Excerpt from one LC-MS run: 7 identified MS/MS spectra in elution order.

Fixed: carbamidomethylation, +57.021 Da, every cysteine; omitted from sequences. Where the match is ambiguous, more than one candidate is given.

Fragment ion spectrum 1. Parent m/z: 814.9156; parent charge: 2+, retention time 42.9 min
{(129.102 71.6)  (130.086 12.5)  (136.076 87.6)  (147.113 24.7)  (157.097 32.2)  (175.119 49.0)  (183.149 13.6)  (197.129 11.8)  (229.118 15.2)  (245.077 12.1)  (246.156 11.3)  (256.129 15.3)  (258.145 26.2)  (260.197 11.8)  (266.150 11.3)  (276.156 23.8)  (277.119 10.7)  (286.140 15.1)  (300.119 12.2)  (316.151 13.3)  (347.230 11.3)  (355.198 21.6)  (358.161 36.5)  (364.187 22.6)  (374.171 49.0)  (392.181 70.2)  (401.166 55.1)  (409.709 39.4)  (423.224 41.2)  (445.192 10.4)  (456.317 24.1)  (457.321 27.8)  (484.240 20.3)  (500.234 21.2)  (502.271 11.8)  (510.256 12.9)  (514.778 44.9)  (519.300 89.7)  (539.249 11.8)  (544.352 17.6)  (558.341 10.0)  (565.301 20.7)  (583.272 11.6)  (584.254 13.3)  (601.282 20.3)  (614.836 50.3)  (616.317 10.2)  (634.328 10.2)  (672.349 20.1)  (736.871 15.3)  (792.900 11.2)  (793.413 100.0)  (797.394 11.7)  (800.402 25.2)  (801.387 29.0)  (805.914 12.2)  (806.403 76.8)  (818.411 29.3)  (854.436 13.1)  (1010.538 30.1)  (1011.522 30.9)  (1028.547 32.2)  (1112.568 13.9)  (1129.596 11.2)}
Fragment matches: y1 +R = 175.12 | y4 +STR = 519.30 | y5 +D = 634.33 | y7 +PS = 818.41 | y7 2+ = 409.71 | y9 +PI = 1028.55 | y9 2+ = 514.78 | y10 +T = 1129.60 | y10 2+ = 565.30 | y11 2+ +V = 614.84 | y12 2+ +D = 672.35 | y13 2+ +E = 736.87 | b1 +(carb)-I = 157.10 | b2 +E = 286.14 | b3 +D = 401.17 | b4 +V = 500.23 | b5 +T = 601.28 | y4-NH3 = 502.27 | y5-H2O = 616.32 | y7-H2O = 800.40 | y7-NH3 = 801.39 | y9-H2O = 1010.54 | y9-NH3 = 1011.52 | y10-NH3 = 1112.57 | b5-H2O = 583.27 | b7-H2O = 793.41 | a1 = 129.10 | a2 = 258.15 | p-H2O 2+ = 805.91 | p-NH3 2+ = 806.40 | ED internal = 245.08 | PSD internal = 300.12 | DVT internal = 316.15 | EDVT internal = 445.19 | PIPSD internal = 510.26
Proposed peptide: (carb)-IEDVTPIPSDSTRR (0.99)
Theoretical neutral mass: 1627.8166 Da

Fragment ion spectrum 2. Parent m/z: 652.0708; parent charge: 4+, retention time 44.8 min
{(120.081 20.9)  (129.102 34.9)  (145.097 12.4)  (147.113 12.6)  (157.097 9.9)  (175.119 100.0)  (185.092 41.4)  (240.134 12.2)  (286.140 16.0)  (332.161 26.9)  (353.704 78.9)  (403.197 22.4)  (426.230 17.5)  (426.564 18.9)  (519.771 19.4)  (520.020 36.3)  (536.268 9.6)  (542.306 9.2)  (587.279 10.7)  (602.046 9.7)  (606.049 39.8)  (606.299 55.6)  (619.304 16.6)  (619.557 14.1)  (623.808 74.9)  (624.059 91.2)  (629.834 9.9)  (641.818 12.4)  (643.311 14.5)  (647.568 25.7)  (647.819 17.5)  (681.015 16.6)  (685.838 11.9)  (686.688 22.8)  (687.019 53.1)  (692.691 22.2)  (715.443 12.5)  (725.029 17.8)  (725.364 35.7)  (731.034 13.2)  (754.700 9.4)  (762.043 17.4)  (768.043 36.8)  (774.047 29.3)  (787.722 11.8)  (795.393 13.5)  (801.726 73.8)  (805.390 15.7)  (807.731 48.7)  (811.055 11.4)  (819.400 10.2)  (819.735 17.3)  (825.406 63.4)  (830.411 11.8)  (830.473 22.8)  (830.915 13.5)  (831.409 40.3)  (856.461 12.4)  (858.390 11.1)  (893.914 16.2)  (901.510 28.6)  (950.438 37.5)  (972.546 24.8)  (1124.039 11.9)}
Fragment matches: y1 +R = 175.12 | y5 2+ = 353.70 | y10 3+ = 426.23 | y14 3+ = 536.27 | y18 3+ = 692.69 | y19 3+ +D = 731.03 | y20 3+ +E = 774.05 | y21 3+ +T = 807.73 | y21 4+ = 606.05 | y22 3+ +A = 831.41 | y22 4+ = 623.81 | b2 +(ac)-AA = 185.09 | b3 +T = 286.14 | b18 2+ = 950.44 | b22 3+ = 811.06 | y4-NH3 = 542.31 | y10-H2O 2+ = 629.83 | y14-NH3 2+ = 795.39 | y15-H2O 2+ = 830.41 | a2 = 157.10 | p-H2O 4+ = 647.57 | p-NH3 4+ = 647.82 | imm F = 120.08 | y10 3+ M+1 = 426.56 | y21 4+ M+1 = 606.30 | y22 4+ M+1 = 624.06 | y15-H2O 2+ M+1 = 830.92
Proposed peptide: (ac)-AATEDERLAGSGEGERLDFLRDR (0.90)
Theoretical neutral mass: 2604.2528 Da

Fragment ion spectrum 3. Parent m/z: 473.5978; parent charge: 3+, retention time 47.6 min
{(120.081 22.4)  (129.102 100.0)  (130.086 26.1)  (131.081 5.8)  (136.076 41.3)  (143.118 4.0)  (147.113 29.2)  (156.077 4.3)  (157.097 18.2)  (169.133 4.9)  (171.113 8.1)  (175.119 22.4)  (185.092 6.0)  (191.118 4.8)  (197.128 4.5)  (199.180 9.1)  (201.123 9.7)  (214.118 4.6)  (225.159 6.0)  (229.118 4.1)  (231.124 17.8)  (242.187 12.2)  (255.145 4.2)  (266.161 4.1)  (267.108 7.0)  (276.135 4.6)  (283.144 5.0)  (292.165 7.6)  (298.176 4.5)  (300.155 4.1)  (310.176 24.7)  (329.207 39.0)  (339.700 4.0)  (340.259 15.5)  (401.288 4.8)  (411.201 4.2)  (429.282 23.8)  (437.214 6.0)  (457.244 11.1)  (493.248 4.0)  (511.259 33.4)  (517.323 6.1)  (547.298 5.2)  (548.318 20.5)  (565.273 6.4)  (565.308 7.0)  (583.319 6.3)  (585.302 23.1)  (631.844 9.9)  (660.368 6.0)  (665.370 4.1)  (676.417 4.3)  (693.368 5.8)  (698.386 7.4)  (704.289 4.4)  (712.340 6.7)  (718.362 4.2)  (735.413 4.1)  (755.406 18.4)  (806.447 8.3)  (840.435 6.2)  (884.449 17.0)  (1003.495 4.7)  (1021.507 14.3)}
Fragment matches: y1 +K = 147.11 | y2 +Y = 310.18 | y3 +F = 457.24 | y5 +GA = 585.30 | y6 +L = 698.39 | y7 +G = 755.41 | y8 +E = 884.45 | y9 +H = 1021.51 | y9 2+ = 511.26 | y11 2+ +LK = 631.84 | b1 +(carb)-I = 157.10 | y1-NH3 = 130.09 | y2-H2O = 292.17 | y9-H2O = 1003.50 | b4-H2O = 517.32 | a1 = 129.10 | a2 = 242.19 | GL-CO internal = 143.12 | GL internal = 171.11 | KH internal = 266.16 | HE internal = 267.11 | GAF internal = 276.14 | EGL internal = 300.16 | HEGL internal = 437.21 | imm F = 120.08 | imm Y = 136.08
Proposed peptide: (carb)-ILKHEGLGAFYK (0.99)
Theoretical neutral mass: 1417.7718 Da

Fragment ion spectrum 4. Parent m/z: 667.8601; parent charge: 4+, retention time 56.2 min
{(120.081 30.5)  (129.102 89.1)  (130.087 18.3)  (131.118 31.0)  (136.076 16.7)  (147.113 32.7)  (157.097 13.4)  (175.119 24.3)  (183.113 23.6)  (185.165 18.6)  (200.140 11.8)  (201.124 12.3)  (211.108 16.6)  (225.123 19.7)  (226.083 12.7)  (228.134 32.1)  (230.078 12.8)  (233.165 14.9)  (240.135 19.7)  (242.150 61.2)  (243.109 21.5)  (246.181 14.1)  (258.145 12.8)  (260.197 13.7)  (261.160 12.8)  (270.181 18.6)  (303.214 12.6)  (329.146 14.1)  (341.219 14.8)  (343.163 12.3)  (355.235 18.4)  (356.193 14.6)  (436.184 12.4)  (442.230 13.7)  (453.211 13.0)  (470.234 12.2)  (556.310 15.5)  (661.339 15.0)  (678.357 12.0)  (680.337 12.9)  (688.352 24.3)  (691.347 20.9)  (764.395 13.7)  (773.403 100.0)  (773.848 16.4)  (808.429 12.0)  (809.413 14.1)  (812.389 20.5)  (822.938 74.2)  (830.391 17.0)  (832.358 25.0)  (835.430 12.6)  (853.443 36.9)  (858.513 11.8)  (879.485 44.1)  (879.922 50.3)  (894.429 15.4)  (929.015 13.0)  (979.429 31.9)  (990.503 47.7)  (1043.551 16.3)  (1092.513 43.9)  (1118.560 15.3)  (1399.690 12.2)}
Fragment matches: y1 +K = 147.11 | y2 +V = 246.18 | y8 = 853.44 | y9 +H = 990.50 | y10 +Q = 1118.56 | y12 2+ +EK = 688.35 | y14 2+ +GL = 773.40 | y15 2+ +V = 822.94 | y16 2+ +L = 879.49 | y17 2+ +V = 929.02 | y19 2+ +ND = 1043.55 | b2 +LN = 228.13 | b3 +Q = 356.19 | b4 +N = 470.23 | b7 +LND = 812.39 | y1-H2O = 129.10 | y1-NH3 = 130.09 | y8-H2O = 835.43 | y14-H2O 2+ = 764.40 | b2-NH3 = 211.11 | b4-NH3 = 453.21 | b6-NH3 = 680.34 | b8-NH3 = 894.43 | a2 = 200.14 | VG internal = 157.10 | TV-H2O internal = 183.11 | TV internal = 201.12 | ND internal = 230.08 | EK-H2O internal = 240.14 | NQ internal = 243.11 | EK internal = 258.15 | LVG internal = 270.18 | NDV internal = 329.15 | LND internal = 343.16 | LNDV internal = 442.23 | imm F = 120.08
Proposed peptide: LNQNLNDVLVGLEKQHGSNTFTVK (0.99)
Theoretical neutral mass: 2667.3980 Da

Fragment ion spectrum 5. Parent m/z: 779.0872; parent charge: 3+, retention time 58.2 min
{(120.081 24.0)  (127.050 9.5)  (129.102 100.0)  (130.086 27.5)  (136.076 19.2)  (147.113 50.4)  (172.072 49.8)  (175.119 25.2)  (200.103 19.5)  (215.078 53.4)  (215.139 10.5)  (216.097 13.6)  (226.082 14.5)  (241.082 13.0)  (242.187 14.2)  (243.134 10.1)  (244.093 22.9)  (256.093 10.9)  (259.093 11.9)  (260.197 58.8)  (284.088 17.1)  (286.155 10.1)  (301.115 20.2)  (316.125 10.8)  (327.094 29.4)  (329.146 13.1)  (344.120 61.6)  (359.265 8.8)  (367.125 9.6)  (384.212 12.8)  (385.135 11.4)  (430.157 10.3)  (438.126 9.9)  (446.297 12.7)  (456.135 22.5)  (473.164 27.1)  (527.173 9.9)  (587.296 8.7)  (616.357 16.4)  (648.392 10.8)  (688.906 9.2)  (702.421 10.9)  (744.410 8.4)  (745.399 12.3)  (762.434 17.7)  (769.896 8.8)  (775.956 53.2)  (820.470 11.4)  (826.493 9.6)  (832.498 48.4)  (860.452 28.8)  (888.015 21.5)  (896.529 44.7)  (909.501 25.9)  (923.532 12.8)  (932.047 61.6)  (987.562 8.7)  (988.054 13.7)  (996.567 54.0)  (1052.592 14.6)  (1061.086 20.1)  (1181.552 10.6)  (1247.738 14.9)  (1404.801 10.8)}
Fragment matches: y1 +K = 147.11 | y2 +I = 260.20 | y3 +V = 359.27 | y4 +S = 446.30 | y6 +TT = 648.39 | y7 +N = 762.43 | y8 +F = 909.50 | y11 +PLK = 1247.74 | y12 2+ +R = 702.42 | y13 2+ +F = 775.96 | y14 2+ +I = 832.50 | y15 2+ +Q = 896.53 | y16 2+ +A = 932.05 | y17 2+ +E = 996.57 | y18 2+ +E = 1061.09 | b2 +(carb)-GN = 215.08 | b3 +E = 344.12 | b4 +E = 473.16 | y1-H2O = 129.10 | y1-NH3 = 130.09 | y2-H2O = 242.19 | y4-NH3 2+ = 215.14 | y15-NH3 2+ = 888.02 | y16-NH3 2+ = 923.53 | y17-H2O 2+ = 987.56 | y17-NH3 2+ = 988.05 | b3-NH3 = 327.09 | b4-NH3 = 456.14 | b5-NH3 = 527.17 | a3 = 316.13 | AQ internal = 200.10 | NT internal = 216.10 | NE-H2O internal = 226.08 | EE-H2O internal = 241.08 | NE internal = 244.09 | EE internal = 259.09 | EAQ internal = 329.15 | imm F = 120.08
Proposed peptide: (carb)-GNEEAQIFRPLKFNTTSVIK (0.99)
Theoretical neutral mass: 2334.2332 Da

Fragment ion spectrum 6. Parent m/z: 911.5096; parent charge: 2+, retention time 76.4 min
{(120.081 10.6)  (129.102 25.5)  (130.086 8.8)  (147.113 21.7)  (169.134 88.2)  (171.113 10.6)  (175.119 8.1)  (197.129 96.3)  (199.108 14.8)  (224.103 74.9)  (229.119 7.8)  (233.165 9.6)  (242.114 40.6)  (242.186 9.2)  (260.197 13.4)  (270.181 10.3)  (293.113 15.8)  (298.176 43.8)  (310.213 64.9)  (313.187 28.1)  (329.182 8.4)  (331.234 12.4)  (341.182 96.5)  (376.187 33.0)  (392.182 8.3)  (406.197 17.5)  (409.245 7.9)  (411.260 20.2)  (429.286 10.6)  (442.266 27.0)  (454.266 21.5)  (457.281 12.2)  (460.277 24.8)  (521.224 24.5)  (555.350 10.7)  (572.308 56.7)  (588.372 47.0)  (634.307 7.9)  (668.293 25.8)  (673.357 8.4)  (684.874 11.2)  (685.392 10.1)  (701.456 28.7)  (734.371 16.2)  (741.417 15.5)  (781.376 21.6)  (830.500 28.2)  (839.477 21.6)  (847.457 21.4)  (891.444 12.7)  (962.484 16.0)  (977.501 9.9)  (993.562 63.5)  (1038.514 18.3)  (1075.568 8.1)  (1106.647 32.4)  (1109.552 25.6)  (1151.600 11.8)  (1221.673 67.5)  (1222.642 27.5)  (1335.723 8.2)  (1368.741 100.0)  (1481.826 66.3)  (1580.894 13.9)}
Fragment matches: y1 +K = 147.11 | y2 +I = 260.20 | y3 +A = 331.23 | y4 +E = 460.28 | y5 +K = 588.37 | y6 +I = 701.46 | y7 +E = 830.50 | y8 +Y = 993.56 | y9 +I = 1106.65 | y10 +D = 1221.67 | y11 +F = 1368.74 | y11 2+ = 684.87 | y12 +L = 1481.83 | y12 2+ = 741.42 | y13 +V = 1580.89 | y14 2+ +P = 839.48 | b2 +(carb)-TP = 242.11 | b3 +V = 341.18 | b4 +L = 454.27 | y1-H2O = 129.10 | y1-NH3 = 130.09 | y2-H2O = 242.19 | y4-H2O = 442.27 | b2-H2O = 224.10 | b11-NH3 2+ = 673.36 | a3 = 313.19 | PV-CO internal = 169.13 | PV internal = 197.13 | DI internal = 229.12 | YE internal = 293.11 | PVL internal = 310.21 | KEA internal = 329.18 | LFD internal = 376.19 | DIY internal = 392.18 | IYE internal = 406.20 | PVLF internal = 457.28 | DIYE internal = 521.22 | PVLFD internal = 572.31 | PVLFDI internal = 685.39 | imm F = 120.08
Proposed peptide: (carb)-TPVLFDIYEIKEAIK (0.99)
Theoretical neutral mass: 1820.9924 Da

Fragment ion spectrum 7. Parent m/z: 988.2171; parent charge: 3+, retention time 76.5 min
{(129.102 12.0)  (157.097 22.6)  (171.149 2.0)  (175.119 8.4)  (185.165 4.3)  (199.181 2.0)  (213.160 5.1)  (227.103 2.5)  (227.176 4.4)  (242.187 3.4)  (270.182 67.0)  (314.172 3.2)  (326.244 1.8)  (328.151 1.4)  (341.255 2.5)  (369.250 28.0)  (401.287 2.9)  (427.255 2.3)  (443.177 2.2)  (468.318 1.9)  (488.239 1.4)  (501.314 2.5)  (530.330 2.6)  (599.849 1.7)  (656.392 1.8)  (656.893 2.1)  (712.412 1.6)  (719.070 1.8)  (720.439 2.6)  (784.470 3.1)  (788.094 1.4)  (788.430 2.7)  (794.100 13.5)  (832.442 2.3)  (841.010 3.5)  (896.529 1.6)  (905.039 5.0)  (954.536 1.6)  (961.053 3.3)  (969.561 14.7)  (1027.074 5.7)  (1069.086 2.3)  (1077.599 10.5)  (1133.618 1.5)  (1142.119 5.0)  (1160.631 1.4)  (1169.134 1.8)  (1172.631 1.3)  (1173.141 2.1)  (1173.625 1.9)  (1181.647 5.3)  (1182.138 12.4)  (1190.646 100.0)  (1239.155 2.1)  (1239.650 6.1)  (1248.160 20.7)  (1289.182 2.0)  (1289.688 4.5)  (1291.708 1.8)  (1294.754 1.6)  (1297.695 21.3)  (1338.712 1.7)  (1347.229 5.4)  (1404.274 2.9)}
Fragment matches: y1 +R = 175.12 | y3 +LL = 401.29 | y4 +E = 530.33 | y10 2+ = 599.85 | y11 2+ +L = 656.39 | y12 2+ +K = 720.44 | y13 2+ +Q = 784.47 | y14 2+ +L = 841.01 | y15 2+ +Q = 905.04 | y16 2+ +E = 969.56 | y17 2+ +D = 1027.07 | y18 2+ +T = 1077.60 | y19 2+ +E = 1142.12 | y20 2+ +P = 1190.65 | y21 2+ +D = 1248.16 | y22 2+ +V = 1297.70 | y23 2+ +V = 1347.23 | b1 +(carb)-L = 157.10 | b2 +L = 270.18 | b3 +V = 369.25 | b4 +V = 468.32 | y7-H2O = 896.53 | y11-NH3 = 1294.75 | y16-NH3 2+ = 961.05 | y18-NH3 2+ = 1069.09 | y20-NH3 2+ = 1182.14 | y21-H2O 2+ = 1239.16 | y21-NH3 2+ = 1239.65 | y22-NH3 2+ = 1289.18 | y23-NH3 2+ = 1338.71 | a1 = 129.10 | a2 = 242.19 | a3 = 341.26 | LV-CO internal = 185.17 | LL-CO internal = 199.18 | LV internal = 213.16 | PE internal = 227.10 | LL internal = 227.18 | VVD internal = 314.17 | PET internal = 328.15 | LVVD internal = 427.26 | DPET internal = 443.18 | y11 2+ M+1 = 656.89 | y22-NH3 2+ M+1 = 1289.69
Proposed peptide: (carb)-LLVVDPETDEQLQKLGVQVREELLR (0.99)
Theoretical neutral mass: 2961.6135 Da

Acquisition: Organism(s): Homo sapiens. Sample conditions: clinical group: histologically normal; time: adult; material: natural killer cells; extract: basic reversed-phase peptide fractionation; method: basic reversed-phase fractionation, LTQ Orbitrap Elite; fraction: 24. The digestion used trypsin. Fragmentation was done with HCD.